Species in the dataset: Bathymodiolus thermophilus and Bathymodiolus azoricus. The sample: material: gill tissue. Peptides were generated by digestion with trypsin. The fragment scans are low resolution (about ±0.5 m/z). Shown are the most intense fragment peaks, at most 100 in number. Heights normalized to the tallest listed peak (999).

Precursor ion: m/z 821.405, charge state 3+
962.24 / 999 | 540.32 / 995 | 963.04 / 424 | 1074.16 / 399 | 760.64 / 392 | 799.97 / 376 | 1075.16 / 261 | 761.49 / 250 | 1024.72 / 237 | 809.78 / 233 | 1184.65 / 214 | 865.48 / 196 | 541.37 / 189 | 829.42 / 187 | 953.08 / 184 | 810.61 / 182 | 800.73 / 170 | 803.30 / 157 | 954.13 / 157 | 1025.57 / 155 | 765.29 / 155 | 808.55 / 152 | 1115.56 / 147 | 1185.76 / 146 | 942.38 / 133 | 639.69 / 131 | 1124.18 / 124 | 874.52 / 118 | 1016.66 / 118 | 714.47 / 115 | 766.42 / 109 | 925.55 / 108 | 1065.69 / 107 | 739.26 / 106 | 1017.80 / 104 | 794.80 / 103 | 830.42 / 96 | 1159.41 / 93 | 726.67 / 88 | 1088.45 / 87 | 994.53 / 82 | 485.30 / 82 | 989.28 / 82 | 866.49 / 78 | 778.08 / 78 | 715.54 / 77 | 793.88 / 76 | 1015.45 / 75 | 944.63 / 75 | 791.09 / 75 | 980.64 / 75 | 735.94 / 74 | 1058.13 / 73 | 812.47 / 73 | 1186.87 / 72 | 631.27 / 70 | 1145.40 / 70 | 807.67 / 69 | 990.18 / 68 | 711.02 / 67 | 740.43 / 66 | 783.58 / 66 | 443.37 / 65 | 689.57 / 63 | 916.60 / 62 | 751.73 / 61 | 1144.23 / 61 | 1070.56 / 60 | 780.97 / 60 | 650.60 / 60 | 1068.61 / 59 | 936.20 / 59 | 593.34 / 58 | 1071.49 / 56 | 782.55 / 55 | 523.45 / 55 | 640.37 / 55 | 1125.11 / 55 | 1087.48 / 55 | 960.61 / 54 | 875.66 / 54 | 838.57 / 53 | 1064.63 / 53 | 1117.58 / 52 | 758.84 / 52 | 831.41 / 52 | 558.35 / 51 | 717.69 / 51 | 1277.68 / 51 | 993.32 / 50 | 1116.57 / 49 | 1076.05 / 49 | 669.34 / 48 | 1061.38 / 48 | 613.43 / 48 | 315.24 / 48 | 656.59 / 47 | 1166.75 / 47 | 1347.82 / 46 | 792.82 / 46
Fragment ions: 540.32 [y5] | 541.37 [y5 iso1] | 639.69 [y11++] | 669.34 [y6] | 689.57 [y12++] | 765.29 [y7-H2O] | 953.08 [b17-H2O++] | 960.61 [y17++] | 962.24 [b17++] | 1068.61 [b10-NH3] | 1115.56 [y10] | 1116.57 [y10 iso1] | 1184.65 [b11] | 1185.76 [b11 iso1] | 1347.82 [b12]
Match: ESNVLDKVSLVYGQM(+15.99)NEPPGNR - 98%
Order taken from the database: E1-L5, D6-L10, G13-N16, P18-R22